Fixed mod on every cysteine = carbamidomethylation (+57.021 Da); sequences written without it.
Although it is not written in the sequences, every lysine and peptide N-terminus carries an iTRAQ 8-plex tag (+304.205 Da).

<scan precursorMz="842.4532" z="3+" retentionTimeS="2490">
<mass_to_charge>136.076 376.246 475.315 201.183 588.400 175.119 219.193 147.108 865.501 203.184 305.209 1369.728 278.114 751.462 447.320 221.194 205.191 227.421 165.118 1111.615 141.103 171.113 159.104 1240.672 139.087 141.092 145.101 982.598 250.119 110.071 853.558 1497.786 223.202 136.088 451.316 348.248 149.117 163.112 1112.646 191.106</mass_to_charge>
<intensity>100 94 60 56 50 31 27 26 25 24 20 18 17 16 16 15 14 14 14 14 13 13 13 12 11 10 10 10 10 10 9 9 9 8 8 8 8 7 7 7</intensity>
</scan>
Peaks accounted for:
y1 175.119
y4 853.558
y5 982.598
y7 1240.672
y8 1369.728
y9 1497.786
b1 376.246
b2 475.315
b3 588.400
b4 751.462
b5 865.501
a2 447.320
internal YN-CO 250.119
internal YN 278.114
imm. Y 136.076
intact tag 305.209
Proposed sequence: AVLYNYQEEEEFKVR
Confidence: 99%
Formula: C101[13C]14H177N27[15N]2O34
Calculated monoisotopic mass: 2524.3423 Da
Mass error: -1.8 ppm
Bond coverage: 11 of 14
Order not shown by the fragments: F12-V14

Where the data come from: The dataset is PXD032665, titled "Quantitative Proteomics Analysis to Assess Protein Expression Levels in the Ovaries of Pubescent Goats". In terms of species, the sample is from Capra hircus. Recorded for this sample: strain: Anhui white goat; material: ovary; itraq mix: prepubertal and pubertal ovaries. The protease used was trypsin. MS used: Q Exactive HF.